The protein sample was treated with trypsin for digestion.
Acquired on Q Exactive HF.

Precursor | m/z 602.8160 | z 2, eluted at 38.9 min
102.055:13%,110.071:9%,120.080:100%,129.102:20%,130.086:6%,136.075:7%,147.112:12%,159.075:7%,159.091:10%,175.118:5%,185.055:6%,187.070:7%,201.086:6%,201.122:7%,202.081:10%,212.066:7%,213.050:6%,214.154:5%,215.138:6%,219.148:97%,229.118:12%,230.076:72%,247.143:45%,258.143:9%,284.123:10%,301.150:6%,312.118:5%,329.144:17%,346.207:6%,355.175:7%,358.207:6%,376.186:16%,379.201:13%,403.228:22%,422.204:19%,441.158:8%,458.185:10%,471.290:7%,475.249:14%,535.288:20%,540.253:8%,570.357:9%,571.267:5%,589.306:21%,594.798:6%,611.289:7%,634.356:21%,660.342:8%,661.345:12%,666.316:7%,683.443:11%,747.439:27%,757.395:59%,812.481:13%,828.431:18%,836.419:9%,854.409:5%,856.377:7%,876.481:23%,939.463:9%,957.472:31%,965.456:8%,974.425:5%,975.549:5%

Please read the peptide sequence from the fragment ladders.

Precursor at m/z 602.8160 and 2+, hence neutral mass 1203.617 Da.

Starting from water plus a proton (19.018), the y series reads from the C-terminus:
y1 147.112: +128.094 = K
y3 422.204: +275.092 = a gap consistent with M(+15.99) + Q
y4 535.288: +113.084 = L/I
y5 634.356: +99.068 = V
y6 747.439: +113.083 = L/I
y7 876.481: +129.042 = E
y8 975.549: +99.068 = V
From the end of the y ladder to the whole peptide (MH+): 229.08 = a gap consistent with D + N

b-ion ladder, read starting at the N-terminus, from a single proton (1.007):
b2 230.076: +229.069 = a gap consistent with D + N
b3 329.144: +99.068 = V
b4 458.185: +129.041 = E
b5 571.267: +113.082 = L/I

Sequence with mass gaps: [229.069]VELVL[275.092]K. I and L are not distinguished.

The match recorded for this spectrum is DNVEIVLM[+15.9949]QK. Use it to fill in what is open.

DN accounts for the 229.069 gap (calc. 229.070).
M[+15.9949]Q accounts for the 275.092 gap (calc. 275.094).
Total: 1203.617 Da calculated, 1203.617 Da from the precursor.

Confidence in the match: near certain, 99%
Marked peaks: 147.112 -> y1, 422.204 -> y3, 535.288 -> y4, 634.356 -> y5, 747.439 -> y6, 876.481 -> y7, 975.549 -> y8, 230.076 -> b2, 329.144 -> b3, 458.185 -> b4, 571.267 -> b5, 129.102 -> y1-H2O, 130.086 -> y1-NH3, 258.143 -> y2-NH3, 358.207 -> y3-CH4SO, 471.290 -> y4-CH4SO, 570.357 -> y5-CH4SO, 683.443 -> y6-CH4SO, 812.481 -> y7-CH4SO, 212.066 -> b2-H2O, 213.050 -> b2-NH3, 312.118 -> b3-NH3, 441.158 -> b4-NH3, 202.081 -> a2, 301.150 -> a3, 102.055 -> imm. E